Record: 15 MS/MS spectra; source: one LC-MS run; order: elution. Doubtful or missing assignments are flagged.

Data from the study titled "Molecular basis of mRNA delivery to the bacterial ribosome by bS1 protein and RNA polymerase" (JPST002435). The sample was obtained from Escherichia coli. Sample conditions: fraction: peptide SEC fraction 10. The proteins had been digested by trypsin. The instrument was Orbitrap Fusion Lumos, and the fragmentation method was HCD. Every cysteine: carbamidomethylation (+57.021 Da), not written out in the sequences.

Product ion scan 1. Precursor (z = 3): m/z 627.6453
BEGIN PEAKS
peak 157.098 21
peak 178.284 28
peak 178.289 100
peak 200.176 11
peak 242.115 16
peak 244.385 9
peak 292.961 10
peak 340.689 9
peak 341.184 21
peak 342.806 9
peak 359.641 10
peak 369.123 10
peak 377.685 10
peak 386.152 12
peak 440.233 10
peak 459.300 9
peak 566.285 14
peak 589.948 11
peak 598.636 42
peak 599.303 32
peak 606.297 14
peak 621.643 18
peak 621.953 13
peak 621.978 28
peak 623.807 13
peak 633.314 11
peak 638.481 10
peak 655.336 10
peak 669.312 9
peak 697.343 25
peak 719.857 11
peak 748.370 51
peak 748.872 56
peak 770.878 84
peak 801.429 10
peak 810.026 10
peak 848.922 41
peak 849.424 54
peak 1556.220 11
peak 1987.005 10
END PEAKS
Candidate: SPGVFFDSDKGKTHSSGK (prob. 0.90)
Formula: C82H125N23O28; Species: Escherichia coli
Peaks accounted for: a2 = 157.098 | b3 = 242.115 | b4 = 341.184 | y16³⁺ = 566.285 | y17³⁺ = 598.636 | precursor-H2O³⁺ = 621.643 | precursor-H2O³⁺ isotope = 621.978 | y12²⁺ = 623.807 | b12²⁺ = 633.314 | y13²⁺ = 697.343 | y14²⁺ = 770.878 | y8 = 801.429 | y16²⁺ = 848.922 | y16²⁺ isotope = 849.424

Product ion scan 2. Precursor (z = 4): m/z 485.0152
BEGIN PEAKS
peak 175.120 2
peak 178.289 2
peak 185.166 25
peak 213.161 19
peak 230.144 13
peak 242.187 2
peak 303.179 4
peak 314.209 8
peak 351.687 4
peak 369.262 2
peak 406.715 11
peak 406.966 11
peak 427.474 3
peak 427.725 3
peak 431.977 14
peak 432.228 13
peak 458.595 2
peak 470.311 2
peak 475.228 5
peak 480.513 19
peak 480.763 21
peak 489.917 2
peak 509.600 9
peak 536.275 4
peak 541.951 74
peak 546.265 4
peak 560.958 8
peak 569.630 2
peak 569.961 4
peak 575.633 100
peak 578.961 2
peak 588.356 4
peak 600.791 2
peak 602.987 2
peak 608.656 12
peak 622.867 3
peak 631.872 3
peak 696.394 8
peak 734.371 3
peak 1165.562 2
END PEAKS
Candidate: LVTPGIRPQGSEAGDQRR (prob. 0.90)
Formula: C80H137N29O27; Species: Escherichia coli
Peaks accounted for: y1 = 175.120 | a2 = 185.166 | b2 = 213.161 | y3²⁺ = 230.144 | b3 = 314.209 | y6²⁺ = 351.687 | y15⁴⁺ = 406.715 | y15⁴⁺ isotope = 406.966 | y16⁴⁺ = 431.977 | y16⁴⁺ isotope = 432.228 | precursor-H2O⁴⁺ = 480.513 | precursor-NH3⁴⁺ = 480.763 | y14³⁺ = 509.600 | y15³⁺ = 541.951 | y16³⁺ = 575.633 | y11²⁺ = 600.791 | y17³⁺ = 608.656

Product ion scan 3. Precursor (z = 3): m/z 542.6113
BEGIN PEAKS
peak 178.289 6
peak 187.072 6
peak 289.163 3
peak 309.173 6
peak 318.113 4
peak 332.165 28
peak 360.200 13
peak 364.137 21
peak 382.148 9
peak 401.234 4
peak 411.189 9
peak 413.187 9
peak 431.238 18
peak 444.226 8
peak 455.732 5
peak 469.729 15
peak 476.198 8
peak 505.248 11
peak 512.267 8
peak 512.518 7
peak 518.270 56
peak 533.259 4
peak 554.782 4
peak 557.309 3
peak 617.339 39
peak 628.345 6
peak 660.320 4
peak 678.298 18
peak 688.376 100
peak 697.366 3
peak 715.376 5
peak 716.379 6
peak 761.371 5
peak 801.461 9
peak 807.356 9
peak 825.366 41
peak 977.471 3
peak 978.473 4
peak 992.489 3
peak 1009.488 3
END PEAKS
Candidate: FDLAAVM(+15.99)GRTPEFR (prob. 0.60)
Peaks accounted for: y8²⁺ = 505.248 | b5 = 518.270 | y9²⁺ = 554.782 | b6 = 617.339 | b9 = 977.471 | y8 = 1009.488

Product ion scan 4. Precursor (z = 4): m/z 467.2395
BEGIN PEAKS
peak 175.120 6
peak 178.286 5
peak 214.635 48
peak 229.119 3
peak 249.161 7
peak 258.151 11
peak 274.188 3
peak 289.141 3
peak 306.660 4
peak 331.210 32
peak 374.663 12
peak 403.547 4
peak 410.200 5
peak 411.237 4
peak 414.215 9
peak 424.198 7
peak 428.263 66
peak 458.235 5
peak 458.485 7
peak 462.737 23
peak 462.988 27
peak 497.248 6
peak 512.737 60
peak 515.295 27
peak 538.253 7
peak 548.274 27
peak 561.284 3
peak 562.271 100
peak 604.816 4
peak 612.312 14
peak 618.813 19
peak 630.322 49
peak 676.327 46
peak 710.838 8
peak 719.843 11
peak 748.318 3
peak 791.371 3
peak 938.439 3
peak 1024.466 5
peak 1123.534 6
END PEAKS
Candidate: LYHFPHGGDVIDSPGVR (prob. 0.99)
Formula: C85H124N24O24; Species: Escherichia coli
Peaks accounted for: y1 = 175.120 | y4²⁺ = 214.635 | int(ID) = 229.119 | a2 = 249.161 | y5²⁺ = 258.151 | y2 = 274.188 | y6-H2O²⁺ = 306.660 | y3 = 331.210 | y4-NH3 = 411.237 | b3 = 414.215 | y4 = 428.263 | precursor-H2O⁴⁺ = 462.737 | precursor-H2O⁴⁺ isotope = 462.988 | b9²⁺ = 512.737 | y5 = 515.295 | b4 = 561.284 | b10²⁺ = 562.271 | y6-H2O = 612.312 | b11²⁺ = 618.813 | y6 = 630.322 | b12²⁺ = 676.327 | b13-H2O²⁺ = 710.838 | b13²⁺ = 719.843 | b9 = 1024.466 | b10 = 1123.534

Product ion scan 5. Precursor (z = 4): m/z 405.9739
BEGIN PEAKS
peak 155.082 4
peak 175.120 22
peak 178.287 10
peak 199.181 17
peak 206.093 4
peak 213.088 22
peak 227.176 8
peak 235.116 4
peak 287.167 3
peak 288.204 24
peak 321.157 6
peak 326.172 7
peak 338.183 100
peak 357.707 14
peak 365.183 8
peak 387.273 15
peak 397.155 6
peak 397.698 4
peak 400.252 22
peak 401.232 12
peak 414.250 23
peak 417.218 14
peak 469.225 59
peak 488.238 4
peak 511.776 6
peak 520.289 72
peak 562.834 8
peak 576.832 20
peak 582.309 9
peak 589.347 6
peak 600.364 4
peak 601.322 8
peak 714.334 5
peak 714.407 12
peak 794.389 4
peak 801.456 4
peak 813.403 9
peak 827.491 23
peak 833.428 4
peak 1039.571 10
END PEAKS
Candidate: LIVHHNLPDLMYR (prob. 0.99)
Formula: C74H117N21O18S; Species: Escherichia coli
Peaks accounted for: y1 = 175.120 | a2 = 199.181 | int(PD) = 213.088 | b2 = 227.176 | y3²⁺ = 235.116 | y2-NH3 = 321.157 | int(LPD) = 326.172 | y2 = 338.183 | b6²⁺ = 357.707 | y6²⁺ = 397.698 | b7²⁺ = 414.250 | y3 = 469.225 | int(VHHN) = 488.238 | b9-NH3²⁺ = 511.776 | b9²⁺ = 520.289 | b10²⁺ = 576.832 | y4 = 582.309 | b5 = 600.364 | b6 = 714.407 | y6 = 794.389 | b7 = 827.491 | b9 = 1039.571

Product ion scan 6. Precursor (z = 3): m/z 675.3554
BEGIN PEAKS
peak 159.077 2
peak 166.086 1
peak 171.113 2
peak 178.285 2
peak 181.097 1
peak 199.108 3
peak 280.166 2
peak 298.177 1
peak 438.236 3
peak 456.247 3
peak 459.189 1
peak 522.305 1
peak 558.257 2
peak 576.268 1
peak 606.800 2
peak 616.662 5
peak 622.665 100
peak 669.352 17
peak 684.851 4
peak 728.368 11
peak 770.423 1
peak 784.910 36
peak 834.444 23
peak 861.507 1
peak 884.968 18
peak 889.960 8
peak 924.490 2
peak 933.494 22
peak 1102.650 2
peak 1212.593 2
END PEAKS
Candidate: GTPTVISRPESEFTAIYR (prob. 0.99)
Formula: C90H142N24O29; Species: Escherichia coli
Peaks accounted for: b2 = 159.077 | int(TP-CO) = 171.113 | int(TP-H2O) = 181.097 | int(TP) = 199.108 | int(PTV-H2O) = 280.166 | int(PTV) = 298.177 | b5-H2O = 438.236 | b5 = 456.247 | y4 = 522.305 | y10²⁺ = 606.800 | y16³⁺ = 622.665 | precursor-H2O³⁺ = 669.352 | y11²⁺ = 684.851 | y12²⁺ = 728.368 | y6 = 770.423 | y13²⁺ = 784.910 | y14²⁺ = 834.444 | y15²⁺ = 884.968 | y16-H2O²⁺ = 924.490 | y16²⁺ = 933.494 | y10 = 1212.593

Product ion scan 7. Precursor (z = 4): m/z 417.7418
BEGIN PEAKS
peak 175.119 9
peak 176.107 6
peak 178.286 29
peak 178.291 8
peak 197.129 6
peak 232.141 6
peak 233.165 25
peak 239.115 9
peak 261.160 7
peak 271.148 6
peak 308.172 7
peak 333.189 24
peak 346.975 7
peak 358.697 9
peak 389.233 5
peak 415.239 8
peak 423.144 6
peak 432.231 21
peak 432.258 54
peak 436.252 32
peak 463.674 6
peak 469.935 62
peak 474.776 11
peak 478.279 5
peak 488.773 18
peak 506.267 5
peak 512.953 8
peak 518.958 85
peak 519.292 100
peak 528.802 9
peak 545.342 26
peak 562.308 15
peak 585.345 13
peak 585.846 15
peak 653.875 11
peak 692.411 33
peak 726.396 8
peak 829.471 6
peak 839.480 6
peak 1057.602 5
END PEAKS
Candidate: LFTHINLHFIVTGR (prob. 0.99)
Formula: C79H122N22O18; Species: Escherichia coli
Peaks accounted for: y1 = 175.119 | y2 = 232.141 | a2 = 233.165 | int(TH) = 239.115 | b2 = 261.160 | y3 = 333.189 | y7²⁺ = 415.239 | y4 = 432.258 | y11³⁺ = 436.252 | y12³⁺ = 469.935 | int(HINL) = 478.279 | b8²⁺ = 488.773 | y13³⁺ = 518.958 | y13³⁺ isotope = 519.292 | y9²⁺ = 528.802 | y5 = 545.342 | b9²⁺ = 562.308 | y10²⁺ = 585.345 | y10²⁺ isotope = 585.846 | y11²⁺ = 653.875 | y6 = 692.411 | b6 = 726.396 | y7 = 829.471 | b7 = 839.480

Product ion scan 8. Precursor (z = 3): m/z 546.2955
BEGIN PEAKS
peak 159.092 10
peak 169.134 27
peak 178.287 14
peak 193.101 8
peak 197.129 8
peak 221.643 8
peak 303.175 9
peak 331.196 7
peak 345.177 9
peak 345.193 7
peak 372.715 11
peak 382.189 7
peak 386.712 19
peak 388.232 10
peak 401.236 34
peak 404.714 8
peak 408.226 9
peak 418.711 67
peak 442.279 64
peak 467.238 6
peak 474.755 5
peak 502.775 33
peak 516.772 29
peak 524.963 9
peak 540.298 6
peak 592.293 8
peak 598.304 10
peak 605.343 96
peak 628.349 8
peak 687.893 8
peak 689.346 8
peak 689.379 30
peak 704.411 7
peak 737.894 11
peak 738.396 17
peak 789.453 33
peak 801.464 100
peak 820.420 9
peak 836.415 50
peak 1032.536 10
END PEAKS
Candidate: FPHPPLM(+15.99)PVYPVAR (prob. 0.90)
Formula: C79H117N19O17S; Species: Escherichia coli
Peaks accounted for: int(PV-CO) = 169.134 | int(PV) = 197.129 | y4²⁺ = 221.643 | y5²⁺ = 303.175 | b6²⁺ = 345.193 | b3 = 382.189 | y7²⁺ = 401.236 | b7²⁺ = 418.711 | y4 = 442.279 | b8²⁺ = 467.238 | y8²⁺ = 474.755 | b9²⁺ = 516.772 | precursor-CH4SO³⁺ = 524.963 | b10²⁺ = 598.304 | y5 = 605.343 | y11²⁺ = 628.349 | int(PHPPLM(+15.99)) = 689.346 | b6 = 689.379 | y6 = 704.411 | y7 = 801.464 | b7 = 836.415 | b9 = 1032.536

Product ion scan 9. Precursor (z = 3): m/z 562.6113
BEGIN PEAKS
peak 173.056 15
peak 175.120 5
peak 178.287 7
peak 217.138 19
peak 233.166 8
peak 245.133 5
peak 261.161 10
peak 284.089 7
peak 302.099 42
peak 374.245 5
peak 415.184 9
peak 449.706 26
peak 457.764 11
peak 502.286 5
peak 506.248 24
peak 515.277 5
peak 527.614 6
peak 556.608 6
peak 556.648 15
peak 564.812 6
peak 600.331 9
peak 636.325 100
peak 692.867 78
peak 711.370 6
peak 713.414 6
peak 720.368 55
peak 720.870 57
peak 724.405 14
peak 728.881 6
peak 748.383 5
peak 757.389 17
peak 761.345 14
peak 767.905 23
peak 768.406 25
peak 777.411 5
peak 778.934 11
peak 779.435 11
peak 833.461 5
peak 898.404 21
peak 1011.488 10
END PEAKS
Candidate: DGEIFLLHDDNLER (prob. 0.99)
Formula: C73H112N20O26; Species: Escherichia coli
Peaks accounted for: b2 = 173.056 | y1 = 175.120 | int(IF-CO) = 233.166 | int(IF) = 261.161 | b3-H2O = 284.089 | b3 = 302.099 | int(IFL) = 374.245 | b4 = 415.184 | y7²⁺ = 449.706 | y8²⁺ = 506.248 | precursor-H2O³⁺ = 556.608 | y10²⁺ = 636.325 | y11²⁺ = 692.867 | y12-H2O²⁺ = 748.383 | y12²⁺ = 757.389 | y6 = 761.345 | y7 = 898.404 | y8 = 1011.488

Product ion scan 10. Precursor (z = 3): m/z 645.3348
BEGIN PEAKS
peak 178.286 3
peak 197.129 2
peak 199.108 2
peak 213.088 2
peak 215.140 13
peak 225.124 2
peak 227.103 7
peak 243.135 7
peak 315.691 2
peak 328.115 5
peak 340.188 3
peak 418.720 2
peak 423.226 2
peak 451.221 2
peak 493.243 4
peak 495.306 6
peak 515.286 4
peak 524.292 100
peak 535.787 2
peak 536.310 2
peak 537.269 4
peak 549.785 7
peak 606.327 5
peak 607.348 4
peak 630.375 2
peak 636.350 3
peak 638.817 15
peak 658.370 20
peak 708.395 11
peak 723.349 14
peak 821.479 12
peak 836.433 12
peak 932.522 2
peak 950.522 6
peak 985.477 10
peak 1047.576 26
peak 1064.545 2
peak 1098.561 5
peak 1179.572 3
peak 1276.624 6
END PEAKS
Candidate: GRAPLYPDDILWNFEK (prob. 0.99)
Formula: C91H132N22O25; Species: Escherichia coli
Peaks accounted for: int(PDD) = 328.115 | y6²⁺ = 418.720 | y3 = 423.226 | b9²⁺ = 493.243 | b5 = 495.306 | y4 = 537.269 | b10²⁺ = 549.785 | b11²⁺ = 606.327 | a6 = 630.375 | y10²⁺ = 638.817 | b6 = 658.370 | y5 = 723.349 | y6 = 836.433 | b9 = 985.477 | y8 = 1064.545 | b10 = 1098.561 | y9 = 1179.572 | y10 = 1276.624

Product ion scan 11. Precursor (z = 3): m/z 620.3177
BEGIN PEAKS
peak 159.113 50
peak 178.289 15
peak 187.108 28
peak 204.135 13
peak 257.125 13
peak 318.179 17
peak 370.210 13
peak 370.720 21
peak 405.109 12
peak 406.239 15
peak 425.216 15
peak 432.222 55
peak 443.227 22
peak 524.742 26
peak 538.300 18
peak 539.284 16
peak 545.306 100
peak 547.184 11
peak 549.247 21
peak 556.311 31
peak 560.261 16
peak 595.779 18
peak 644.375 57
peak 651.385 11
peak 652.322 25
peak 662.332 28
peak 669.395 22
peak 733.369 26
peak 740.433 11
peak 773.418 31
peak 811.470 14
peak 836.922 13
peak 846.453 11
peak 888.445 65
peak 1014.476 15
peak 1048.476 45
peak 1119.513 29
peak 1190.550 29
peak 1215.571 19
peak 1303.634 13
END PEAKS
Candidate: SVANAIIAACDEVLNNGK (prob. 0.99)
Formula: C77H131N23O28S; Species: Escherichia coli
Peaks accounted for: a2 = 159.113 | b2 = 187.108 | y2 = 204.135 | int(ANA) = 257.125 | y3 = 318.179 | int(ANAI) = 370.210 | int(CDE) = 405.109 | b5-H2O = 425.216 | y4 = 432.222 | b5 = 443.227 | y9²⁺ = 524.742 | b6-H2O = 538.300 | b6-NH3 = 539.284 | y5 = 545.306 | b6 = 556.311 | y10²⁺ = 560.261 | y11²⁺ = 595.779 | y6 = 644.375 | b7-H2O = 651.385 | y12²⁺ = 652.322 | b7 = 669.395 | b8 = 740.433 | y7 = 773.418 | b9 = 811.470 | y16²⁺ = 836.922 | y8 = 888.445 | y9 = 1048.476 | y10 = 1119.513 | y11 = 1190.550 | b12 = 1215.571 | y12 = 1303.634
Another precursor seems to contribute: ALTEANGDIELAIENMR, charge 3, m/z 620.65; its peaks: y4 = 549.247 | y5 = 662.332 | y6 = 733.369 | y7 = 846.453 | b10 = 1014.476

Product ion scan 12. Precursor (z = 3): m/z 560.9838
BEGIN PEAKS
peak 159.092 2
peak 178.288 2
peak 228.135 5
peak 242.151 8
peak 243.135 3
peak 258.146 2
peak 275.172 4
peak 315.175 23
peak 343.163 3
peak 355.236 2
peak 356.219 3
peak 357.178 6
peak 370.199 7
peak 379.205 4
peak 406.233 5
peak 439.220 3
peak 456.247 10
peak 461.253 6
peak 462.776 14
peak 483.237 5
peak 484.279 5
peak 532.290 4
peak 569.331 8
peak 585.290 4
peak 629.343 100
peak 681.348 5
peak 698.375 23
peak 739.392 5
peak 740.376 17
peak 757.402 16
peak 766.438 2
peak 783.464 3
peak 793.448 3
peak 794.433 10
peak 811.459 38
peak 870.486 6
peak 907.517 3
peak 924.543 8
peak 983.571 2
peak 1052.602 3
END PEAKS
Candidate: LNEVIELLQPAWQK (prob. 0.99)
Formula: C78H125N19O22; Species: Escherichia coli
Peaks accounted for: Imm-W = 159.092 | b2 = 228.135 | int(LQ) = 242.151 | int(IE) = 243.135 | y2-NH3 = 258.146 | y2 = 275.172 | y5²⁺ = 315.175 | int(NEV) = 343.163 | int(LLQ) = 355.236 | int(IEL) = 356.219 | b3 = 357.178 | y6²⁺ = 379.205 | b4-NH3 = 439.220 | b4 = 456.247 | y3 = 461.253 | int(QPAW) = 483.237 | int(ELLQ) = 484.279 | y4 = 532.290 | b5 = 569.331 | y5 = 629.343 | b6-NH3 = 681.348 | b6 = 698.375 | y6-NH3 = 740.376 | y6 = 757.402 | a7 = 783.464 | b7-H2O = 793.448 | b7-NH3 = 794.433 | b7 = 811.459 | y7 = 870.486 | b8-NH3 = 907.517 | b8 = 924.543 | y8 = 983.571 | b9 = 1052.602

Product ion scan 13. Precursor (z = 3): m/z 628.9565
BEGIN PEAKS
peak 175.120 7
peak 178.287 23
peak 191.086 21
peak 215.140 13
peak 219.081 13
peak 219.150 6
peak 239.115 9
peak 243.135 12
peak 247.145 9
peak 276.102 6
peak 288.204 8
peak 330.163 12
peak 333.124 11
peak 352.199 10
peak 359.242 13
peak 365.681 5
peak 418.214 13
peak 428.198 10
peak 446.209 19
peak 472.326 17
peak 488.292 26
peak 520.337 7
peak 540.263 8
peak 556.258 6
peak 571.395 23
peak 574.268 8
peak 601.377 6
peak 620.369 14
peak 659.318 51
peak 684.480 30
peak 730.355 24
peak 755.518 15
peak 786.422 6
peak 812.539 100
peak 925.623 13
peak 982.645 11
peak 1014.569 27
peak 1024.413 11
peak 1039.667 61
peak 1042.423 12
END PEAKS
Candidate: VFMADFEDSLAPDWNK (prob. 0.90)
Formula: C86H121N19O27S; Species: Escherichia coli
Peaks accounted for: a2 = 219.150 | b2 = 247.145 | y5²⁺ = 330.163 | y6²⁺ = 365.681 | y5 = 659.318 | y6 = 730.355 | b9-H2O = 1024.413 | b9 = 1042.423

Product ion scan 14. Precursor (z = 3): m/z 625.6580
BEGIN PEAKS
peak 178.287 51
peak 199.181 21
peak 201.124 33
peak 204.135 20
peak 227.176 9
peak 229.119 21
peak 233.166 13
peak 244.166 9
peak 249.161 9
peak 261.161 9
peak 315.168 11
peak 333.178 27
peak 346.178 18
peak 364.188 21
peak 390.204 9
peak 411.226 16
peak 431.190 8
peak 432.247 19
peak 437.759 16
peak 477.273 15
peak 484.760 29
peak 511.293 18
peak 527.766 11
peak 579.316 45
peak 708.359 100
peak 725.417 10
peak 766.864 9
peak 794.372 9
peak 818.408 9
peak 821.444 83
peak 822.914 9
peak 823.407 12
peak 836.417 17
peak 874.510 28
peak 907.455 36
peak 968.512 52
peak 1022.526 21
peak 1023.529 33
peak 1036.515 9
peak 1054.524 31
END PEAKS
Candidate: ISYISTGGGAFLEFVEGK (prob. 0.99)
Formula: C87H131N19O27; Species: Escherichia coli
Peaks accounted for: b2 = 201.124 | y2 = 204.135 | int(VE) = 229.119 | int(FL-CO) = 233.166 | int(FL) = 261.161 | y3-H2O = 315.168 | y3 = 333.178 | b3-H2O = 346.178 | b3 = 364.188 | int(FLE) = 390.204 | y7²⁺ = 411.226 | y4 = 432.247 | b4 = 477.273 | y8²⁺ = 484.760 | y5 = 579.316 | y6 = 708.359 | b9-H2O = 818.408 | y7 = 821.444 | b9 = 836.417 | b10 = 907.455 | y8 = 968.512 | y9-NH3 = 1022.526 | b11-H2O = 1036.515 | b11 = 1054.524

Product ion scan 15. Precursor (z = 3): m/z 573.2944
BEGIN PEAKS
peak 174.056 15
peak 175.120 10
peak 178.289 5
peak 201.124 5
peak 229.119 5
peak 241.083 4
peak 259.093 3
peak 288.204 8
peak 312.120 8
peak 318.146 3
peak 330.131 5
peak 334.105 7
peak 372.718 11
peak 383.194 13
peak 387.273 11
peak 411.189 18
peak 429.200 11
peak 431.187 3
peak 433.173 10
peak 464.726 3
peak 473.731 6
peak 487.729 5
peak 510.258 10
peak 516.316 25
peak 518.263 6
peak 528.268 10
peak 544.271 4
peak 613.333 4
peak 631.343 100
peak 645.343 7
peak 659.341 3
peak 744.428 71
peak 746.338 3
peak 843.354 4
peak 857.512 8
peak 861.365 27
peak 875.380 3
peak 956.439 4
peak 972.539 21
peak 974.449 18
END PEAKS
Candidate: ACRTEQEVLDLIDR (prob. 0.90)
Formula: C70H120N22O26S; Species: Escherichia coli
Peaks accounted for: y1 = 175.120 | int(EV-CO) = 201.124 | int(EV) = 229.119 | y6²⁺ = 372.718 | b8²⁺ = 487.729 | y4 = 516.316 | b9²⁺ = 544.271 | y5-H2O = 613.333 | y5 = 631.343 | y6 = 744.428 | y8 = 972.539 | b8 = 974.449